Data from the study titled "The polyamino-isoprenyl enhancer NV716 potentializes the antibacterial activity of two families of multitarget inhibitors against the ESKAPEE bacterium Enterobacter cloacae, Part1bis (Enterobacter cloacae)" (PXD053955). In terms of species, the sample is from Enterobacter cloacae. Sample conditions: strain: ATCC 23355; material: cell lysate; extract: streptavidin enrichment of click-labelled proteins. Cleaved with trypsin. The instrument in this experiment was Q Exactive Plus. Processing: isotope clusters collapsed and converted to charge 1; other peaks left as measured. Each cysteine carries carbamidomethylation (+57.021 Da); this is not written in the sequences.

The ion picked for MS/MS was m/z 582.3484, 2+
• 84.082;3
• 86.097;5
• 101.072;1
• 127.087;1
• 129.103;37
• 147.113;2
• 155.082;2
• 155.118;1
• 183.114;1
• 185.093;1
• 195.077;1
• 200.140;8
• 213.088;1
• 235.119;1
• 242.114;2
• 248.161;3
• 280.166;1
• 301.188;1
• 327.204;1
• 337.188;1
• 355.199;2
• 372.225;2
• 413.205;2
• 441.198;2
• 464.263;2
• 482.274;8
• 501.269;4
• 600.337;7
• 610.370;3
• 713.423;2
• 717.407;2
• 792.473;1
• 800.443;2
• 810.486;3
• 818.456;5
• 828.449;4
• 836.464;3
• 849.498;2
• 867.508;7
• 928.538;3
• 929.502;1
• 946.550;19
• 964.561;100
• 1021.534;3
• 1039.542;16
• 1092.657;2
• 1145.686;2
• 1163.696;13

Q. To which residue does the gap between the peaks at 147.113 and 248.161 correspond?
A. Spacing 101.048 -> threonine (T), residue mass 101.048.

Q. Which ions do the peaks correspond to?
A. [(147.113, "y(1) +K"), (248.161, "y(2) +T"), (482.274, "y(4) +PH"), (610.370, "y(5) +K"), (810.486, "y(7) +SI"), (867.508, "y(8) +G"), (964.561, "y(9) +P"), (1092.657, "y(10) +K"), (200.140, "b(2) +AK"), (129.103, "y(1)-H2O"), (464.263, "y(4)-H2O"), (792.473, "y(7)-H2O"), (849.498, "y(8)-H2O"), (946.550, "y(9)-H2O"), (183.114, "b(2)-NH3"), (280.166, "b(3)-NH3"), (337.188, "b(4)-NH3"), (1163.696, "prec"), (127.087, "internal-PG-CO"), (155.082, "internal-PG"), (235.119, "internal-PH"), (242.114, "internal-PGS"), (355.199, "internal-PGSI"), (84.082, "immonium K-NH3"), (86.097, "immonium L/I")]

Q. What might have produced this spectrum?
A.
1) AKPGSIKPHTK [confident]

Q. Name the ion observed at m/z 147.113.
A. The annotation at m/z 147.113 is y(1), which stands for the last residue (K), charge 1+.

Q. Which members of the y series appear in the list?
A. y1, y2, y4, y5, y7, y8, y9 and y10.

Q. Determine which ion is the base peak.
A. The peak at m/z 964.561 belongs to y(9), i.e. the last 9 residues (PGSIKPHTK), charge 1+.

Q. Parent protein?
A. Elongation factor Tu (tuf, A0A6S5JRU8), residues 294 to 304; the same sequence is also encoded elsewhere (other genes: 2).